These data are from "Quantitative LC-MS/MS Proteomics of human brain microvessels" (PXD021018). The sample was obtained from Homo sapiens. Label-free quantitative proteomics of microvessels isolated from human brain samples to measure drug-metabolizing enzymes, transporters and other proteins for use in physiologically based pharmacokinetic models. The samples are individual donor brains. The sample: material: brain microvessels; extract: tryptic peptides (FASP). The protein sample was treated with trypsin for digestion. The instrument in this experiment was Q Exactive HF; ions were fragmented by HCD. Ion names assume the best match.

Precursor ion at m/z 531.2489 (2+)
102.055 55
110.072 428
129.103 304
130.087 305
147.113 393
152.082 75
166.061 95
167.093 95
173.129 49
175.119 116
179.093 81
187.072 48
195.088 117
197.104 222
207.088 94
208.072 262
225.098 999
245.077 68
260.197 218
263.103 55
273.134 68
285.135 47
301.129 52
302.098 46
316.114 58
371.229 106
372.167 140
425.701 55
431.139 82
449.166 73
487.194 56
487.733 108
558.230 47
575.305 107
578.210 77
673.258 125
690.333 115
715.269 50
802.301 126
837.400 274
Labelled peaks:
mz,ion
147.113,y1 +K
260.197,y2 +I
575.305,y5 +ADE
690.333,y6 +D
837.400,y7 +F
487.733,y8++ +H
225.098,b2 +SH
372.167,b3 +F
487.194,b4 +D
558.230,b5 +A
673.258,b6 +D
802.301,b7 +E
129.103,y1-H2O
130.087,y1-NH3
371.229,y3-H2O
207.088,b2-H2O
197.104,a2
187.072,int(DA)
245.077,int(DE)
263.103,int(FD)
285.135,int(HF)
302.098,int(DAD)
316.114,int(ADE)
431.139,int(DADE)
449.166,int(FDAD)
102.055,imm(E)
110.072,imm(H)
Sequence: SHFDADEIK [near certain, 99%]
Modified residues: none
Calculated monoisotopic mass: 1060.4825 Da
Mass error: +0.7 ppm
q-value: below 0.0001
Source protein: Calcineurin subunit B type 1 (PPP3R1, P63098)
Location: 13-21
Organism: Homo sapiens
Peptide ends: one end was not made by the enzyme